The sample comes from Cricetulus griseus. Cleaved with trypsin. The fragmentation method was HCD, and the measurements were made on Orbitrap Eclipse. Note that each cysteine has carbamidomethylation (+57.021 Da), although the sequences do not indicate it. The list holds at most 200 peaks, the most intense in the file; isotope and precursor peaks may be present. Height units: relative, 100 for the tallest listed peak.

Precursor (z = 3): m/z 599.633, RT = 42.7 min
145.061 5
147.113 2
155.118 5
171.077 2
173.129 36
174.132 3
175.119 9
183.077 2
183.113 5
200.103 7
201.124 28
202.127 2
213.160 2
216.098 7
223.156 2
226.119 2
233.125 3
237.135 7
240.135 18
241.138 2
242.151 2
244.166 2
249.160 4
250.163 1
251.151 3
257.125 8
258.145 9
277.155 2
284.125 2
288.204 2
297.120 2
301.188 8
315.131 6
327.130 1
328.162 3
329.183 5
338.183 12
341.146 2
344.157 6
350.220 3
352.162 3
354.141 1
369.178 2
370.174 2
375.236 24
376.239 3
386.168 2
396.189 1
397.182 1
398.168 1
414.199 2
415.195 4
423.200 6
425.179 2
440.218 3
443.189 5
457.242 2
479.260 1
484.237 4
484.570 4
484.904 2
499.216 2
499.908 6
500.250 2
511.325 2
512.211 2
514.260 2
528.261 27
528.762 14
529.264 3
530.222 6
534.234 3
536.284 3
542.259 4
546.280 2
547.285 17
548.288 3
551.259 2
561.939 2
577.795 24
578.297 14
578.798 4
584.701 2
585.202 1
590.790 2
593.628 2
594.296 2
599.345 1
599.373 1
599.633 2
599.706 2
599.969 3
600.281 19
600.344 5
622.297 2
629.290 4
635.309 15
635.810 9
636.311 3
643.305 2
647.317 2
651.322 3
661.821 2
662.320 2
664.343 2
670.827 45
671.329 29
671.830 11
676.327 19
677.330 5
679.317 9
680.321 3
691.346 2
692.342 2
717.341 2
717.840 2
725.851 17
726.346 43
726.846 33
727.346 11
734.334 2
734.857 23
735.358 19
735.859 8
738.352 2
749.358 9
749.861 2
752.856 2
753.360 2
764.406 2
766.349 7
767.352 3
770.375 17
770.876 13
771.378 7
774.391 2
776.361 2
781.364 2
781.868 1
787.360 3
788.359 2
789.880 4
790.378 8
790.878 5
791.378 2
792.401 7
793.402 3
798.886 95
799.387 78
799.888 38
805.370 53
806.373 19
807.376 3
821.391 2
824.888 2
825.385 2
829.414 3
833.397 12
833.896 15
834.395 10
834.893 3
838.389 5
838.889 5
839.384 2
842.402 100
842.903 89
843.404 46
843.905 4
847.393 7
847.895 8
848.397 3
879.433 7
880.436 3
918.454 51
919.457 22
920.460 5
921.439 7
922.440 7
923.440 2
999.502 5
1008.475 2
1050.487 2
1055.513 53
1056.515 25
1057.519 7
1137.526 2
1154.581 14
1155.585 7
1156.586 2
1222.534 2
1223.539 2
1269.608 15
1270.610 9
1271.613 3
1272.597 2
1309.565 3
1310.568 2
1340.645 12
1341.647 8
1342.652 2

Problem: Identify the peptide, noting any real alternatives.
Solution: LSGAQADVHIEEGDSIR
ID confidence: high, 99%

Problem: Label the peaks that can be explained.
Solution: int SG at 145.061 | a(2) at 173.129 | a(2) M+1 at 174.132 | y(1) at 175.119 | b(2)-H2O at 183.113 | int AQ at 200.103 | b(2) at 201.124 | b(2) M+1 at 202.127 | int SGA at 216.098 | int HI-CO at 223.156 | int VH at 237.135 | b(3)-H2O at 240.135 | b(3)-H2O M+1 at 241.138 | int HI at 251.151 | int GAQ at 257.125 | b(3) at 258.145 | y(2) at 288.204 | a(4) at 301.188 | int QAD at 315.131 | int GAQA at 328.162 | b(4) at 329.183 | int SGAQ at 344.157 | int VHI at 350.220 | int DVH at 352.162 | y(3) at 375.236 | y(3) M+1 at 376.239 | int AQAD at 386.168 | int QADV at 414.199 | int ADVH at 423.200 | b(9)(2+) at 440.218 | b(5) at 457.242 | int VHIE at 479.260 | y(9)(2+) at 528.261 | y(9)(2+) M+1 at 528.762 | y(9)(2+) M+2 at 529.264 | y(5) at 547.285 | y(5) M+1 at 548.288 | y(16)(3+) at 561.939 | y(10)(2+) at 577.795 | y(10)(2+) M+1 at 578.297 | y(10)(2+) M+2 at 578.798 | parent-H2O(3+) at 593.628 | parent(3+) at 599.633 | parent(3+) M+1 at 599.969 | y(11)(2+) at 635.309 | y(11)(2+) M+1 at 635.810 | y(11)(2+) M+2 at 636.311 | b(7) at 643.305 | y(12)-H2O(2+) at 661.821 | y(12)-H2O(2+) M+1 at 662.320 | y(12)(2+) at 670.827 | y(12)(2+) M+1 at 671.329 | y(12)(2+) M+2 at 671.830 | y(6) at 676.327 | y(6) M+1 at 677.330 | y(13)-H2O(2+) at 725.851 | y(13)-NH3(2+) at 726.346 | y(13)-NH3(2+) M+1 at 726.846 | y(13)-NH3(2+) M+2 at 727.346 | y(13)(2+) at 734.857 | y(13)(2+) M+1 at 735.358 | y(13)(2+) M+2 at 735.859 | y(14)(2+) at 770.375 | y(14)(2+) M+1 at 770.876 | y(14)(2+) M+2 at 771.378 | y(7)-H2O at 787.360 | y(7)-H2O M+1 at 788.359 | y(15)-H2O(2+) at 789.880 | y(15)-NH3(2+) at 790.378 | y(15)-NH3(2+) M+1 at 790.878 | y(15)-NH3(2+) M+2 at 791.378 | y(15)(2+) at 798.886 | y(15)(2+) M+1 at 799.387 | y(15)(2+) M+2 at 799.888 | y(7) at 805.370 | y(7) M+1 at 806.373 | y(7) M+2 at 807.376 | y(16)-H2O(2+) at 833.397 | y(16)-NH3(2+) at 833.896 | y(16)-NH3(2+) M+1 at 834.395 | y(16)-NH3(2+) M+2 at 834.893 | y(16)(2+) at 842.402 | y(16)(2+) M+1 at 842.903 | y(16)(2+) M+2 at 843.404 | y(16)(2+) M+3 at 843.905 | b(9) at 879.433 | b(9) M+1 at 880.436 | y(8) at 918.454 | y(8) M+1 at 919.457 | y(8) M+2 at 920.460 | y(9) at 1055.513 | y(9) M+1 at 1056.515 | y(9) M+2 at 1057.519 | y(10) at 1154.581 | y(10) M+1 at 1155.585 | y(10) M+2 at 1156.586 | y(11) at 1269.608 | y(11) M+1 at 1270.610 | y(11) M+2 at 1271.613 | y(12) at 1340.645 | y(12) M+1 at 1341.647 | y(12) M+2 at 1342.652